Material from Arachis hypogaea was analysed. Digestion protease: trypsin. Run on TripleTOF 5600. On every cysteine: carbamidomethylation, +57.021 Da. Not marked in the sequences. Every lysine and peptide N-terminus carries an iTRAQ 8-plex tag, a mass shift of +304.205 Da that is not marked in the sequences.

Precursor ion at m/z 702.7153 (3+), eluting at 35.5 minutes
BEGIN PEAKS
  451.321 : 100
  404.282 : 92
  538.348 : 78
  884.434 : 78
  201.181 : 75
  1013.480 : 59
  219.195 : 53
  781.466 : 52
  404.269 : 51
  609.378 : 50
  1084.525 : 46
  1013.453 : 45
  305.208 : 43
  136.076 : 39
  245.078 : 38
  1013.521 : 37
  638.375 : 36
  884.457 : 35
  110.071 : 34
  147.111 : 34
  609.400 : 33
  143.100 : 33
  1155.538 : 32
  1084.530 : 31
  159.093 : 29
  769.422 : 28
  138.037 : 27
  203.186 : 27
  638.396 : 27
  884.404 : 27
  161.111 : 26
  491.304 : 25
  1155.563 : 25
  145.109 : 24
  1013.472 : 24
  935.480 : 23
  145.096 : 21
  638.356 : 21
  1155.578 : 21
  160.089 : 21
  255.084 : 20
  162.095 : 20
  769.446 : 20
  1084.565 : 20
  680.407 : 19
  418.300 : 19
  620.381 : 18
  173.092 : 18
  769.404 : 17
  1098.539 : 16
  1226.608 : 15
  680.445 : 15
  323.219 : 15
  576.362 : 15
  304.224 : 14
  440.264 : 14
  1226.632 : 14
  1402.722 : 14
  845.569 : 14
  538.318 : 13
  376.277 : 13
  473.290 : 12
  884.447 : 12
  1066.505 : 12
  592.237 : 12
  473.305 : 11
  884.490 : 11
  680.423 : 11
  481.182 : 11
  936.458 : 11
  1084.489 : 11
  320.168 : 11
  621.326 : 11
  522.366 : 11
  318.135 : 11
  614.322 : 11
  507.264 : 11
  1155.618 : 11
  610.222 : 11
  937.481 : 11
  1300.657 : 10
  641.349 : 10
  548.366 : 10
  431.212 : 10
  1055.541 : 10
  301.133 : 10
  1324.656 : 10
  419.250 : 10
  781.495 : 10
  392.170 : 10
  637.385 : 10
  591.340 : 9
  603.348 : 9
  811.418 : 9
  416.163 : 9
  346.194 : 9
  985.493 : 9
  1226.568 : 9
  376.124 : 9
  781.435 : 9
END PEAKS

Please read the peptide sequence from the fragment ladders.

Precursor: m/z 702.7153; charge: 3+; neutral mass: 2105.124 Da.

y fragments, read from the C-terminus, starting with one water and one proton (19.018):
y1 451.321: +432.303 = K(+304.21)
y2 538.348: +87.027 = S
y3 609.378: +71.030 = A
y4 680.423: +71.045 = A
y5 781.466: +101.043 = T
Intact peptide (MH+) less the final y ion: 1324.67 = a gap, left open

The b ions, taken from the N-terminus, build up from a proton (1.007):
b1 404.282: +403.275 = V with the terminal +304.21
b2 491.304: +87.022 = S
b3 638.375: +147.071 = F
b4 769.422: +131.047 = M
b5 884.447: +115.025 = D
b6 1013.480: +129.033 = E
b7 1084.530: +71.050 = A
b8 1155.563: +71.033 = A
b9 1226.608: +71.045 = A

b 1226.608 plus y 781.466 differs from the neutral mass plus two protons by 99.06 = V

Assigned peptide VSFMDEAAAVTAASK, theoretical mass 2105.129 Da.

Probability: 99%
Assigned peaks: b(1) (404.28), y(1) (451.32), b(2)-H2O (473.31), b(2) (491.30), y(9)-H2O 2+ (538.32), y(2) (538.35), y(10)-NH3 2+ (603.35), y(3) (609.38), b(3)-H2O (620.38), b(3) (638.38), y(4) (680.42), b(4) (769.42), y(5) (781.47), b(5) (884.45), a(6) (985.49), b(6) (1013.48), b(7)-H2O (1066.51), b(7) (1084.53), b(8) (1155.56), b(9) (1226.61)